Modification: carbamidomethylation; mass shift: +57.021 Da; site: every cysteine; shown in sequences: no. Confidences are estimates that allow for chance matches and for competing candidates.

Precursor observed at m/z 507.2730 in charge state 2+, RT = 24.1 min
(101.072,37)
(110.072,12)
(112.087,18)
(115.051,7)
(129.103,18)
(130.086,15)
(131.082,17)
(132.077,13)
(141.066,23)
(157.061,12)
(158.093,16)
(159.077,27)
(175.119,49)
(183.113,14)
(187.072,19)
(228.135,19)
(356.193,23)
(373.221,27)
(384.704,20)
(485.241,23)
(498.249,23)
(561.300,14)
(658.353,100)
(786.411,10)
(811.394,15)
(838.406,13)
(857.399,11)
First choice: LNQPSTPTR (99%)
Modified residues: none | Formula: C42H72N14O15 | Precursor mass error: +1.3 ppm | Explained intensity: 56% | Bond coverage: 5 of 8 | Species: Equus caballus | Precursor neutral mass: 1012.531 Da | Order not fixed by the main ion series: L1-N2, S5-T6, P7-T8
Fragment annotation:
m/z 658.353: y6
m/z 175.119: y1
m/z 101.072: imm(Q)
m/z 373.221: y3
m/z 356.193: b3
m/z 384.704: y7-H2O++
m/z 228.135: b2
m/z 112.087: imm(R-NH3)
m/z 158.093: y1-NH3
m/z 561.300: y5
m/z 786.411: y7

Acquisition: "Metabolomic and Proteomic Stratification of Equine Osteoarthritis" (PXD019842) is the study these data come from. The sample originates from Equus caballus. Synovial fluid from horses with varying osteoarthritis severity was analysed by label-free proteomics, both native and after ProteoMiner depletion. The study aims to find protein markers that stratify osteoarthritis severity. Recorded for this sample: material: synovial fluid; extract: ProteoMiner depleted. The enzyme used for digestion was trypsin. Run on Q Exactive.